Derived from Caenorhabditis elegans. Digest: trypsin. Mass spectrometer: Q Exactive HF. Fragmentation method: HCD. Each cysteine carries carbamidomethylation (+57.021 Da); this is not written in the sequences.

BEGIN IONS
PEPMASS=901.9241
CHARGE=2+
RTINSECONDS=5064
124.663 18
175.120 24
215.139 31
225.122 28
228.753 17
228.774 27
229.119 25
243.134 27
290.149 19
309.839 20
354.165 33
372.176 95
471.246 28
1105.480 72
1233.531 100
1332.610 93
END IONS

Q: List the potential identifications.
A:
1) ELEVVQEDNQSLEDR	99%

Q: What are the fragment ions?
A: {"y(1)": 175.120, "a(2)": 215.139, "b(2)-H2O": 225.122, "int(EV)": 229.119, "b(2)": 243.134, "y(2)": 290.149, "b(3)-H2O": 354.165, "b(3)": 372.176, "b(4)": 471.246, "y(9)": 1105.480, "y(10)": 1233.531, "y(11)": 1332.610}

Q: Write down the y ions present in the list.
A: y1, y2, y9, y10 and y11.